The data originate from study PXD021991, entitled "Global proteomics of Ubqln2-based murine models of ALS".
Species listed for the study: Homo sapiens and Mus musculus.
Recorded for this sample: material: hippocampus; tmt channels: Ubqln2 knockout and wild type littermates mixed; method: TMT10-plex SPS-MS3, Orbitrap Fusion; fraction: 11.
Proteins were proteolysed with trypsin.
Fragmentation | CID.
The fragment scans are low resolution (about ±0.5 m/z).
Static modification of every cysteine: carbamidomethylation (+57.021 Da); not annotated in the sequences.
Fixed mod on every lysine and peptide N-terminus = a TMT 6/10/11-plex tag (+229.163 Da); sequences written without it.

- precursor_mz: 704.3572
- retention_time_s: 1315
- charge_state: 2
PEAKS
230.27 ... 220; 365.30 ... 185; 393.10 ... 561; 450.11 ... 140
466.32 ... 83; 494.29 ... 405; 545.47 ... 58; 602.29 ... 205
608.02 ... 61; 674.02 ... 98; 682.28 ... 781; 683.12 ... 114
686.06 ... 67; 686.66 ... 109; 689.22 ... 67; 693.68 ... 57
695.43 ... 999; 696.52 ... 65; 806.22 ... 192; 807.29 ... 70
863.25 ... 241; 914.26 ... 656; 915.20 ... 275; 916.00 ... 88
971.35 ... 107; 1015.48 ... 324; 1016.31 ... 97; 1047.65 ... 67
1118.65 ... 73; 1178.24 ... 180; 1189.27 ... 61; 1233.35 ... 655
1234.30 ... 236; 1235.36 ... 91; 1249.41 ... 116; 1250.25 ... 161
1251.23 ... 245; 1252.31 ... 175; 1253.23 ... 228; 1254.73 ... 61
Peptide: YTPNTGPSADR
Estimated confidence: 99%
Backbone bonds with an ion: 7 of 10 | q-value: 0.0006 | Stretches of unproven order: P3-T5, P7-S8
What each peak is: 365.30 (a1) | 393.10 (b1) | 466.32 (a2) | 494.29 (b2) | 602.29 (y6) | 686.06 (y7-NH3) | 695.43 (precursor-H2O++) | 806.22 (b5) | 807.29 (b5 isotope) | 863.25 (b6) | 914.26 (y9) | 915.20 (y9 isotope) | 1015.48 (y10) | 1016.31 (y10 isotope) | 1047.65 (b8) | 1118.65 (b9) | 1233.35 (b10) | 1234.30 (b10 isotope)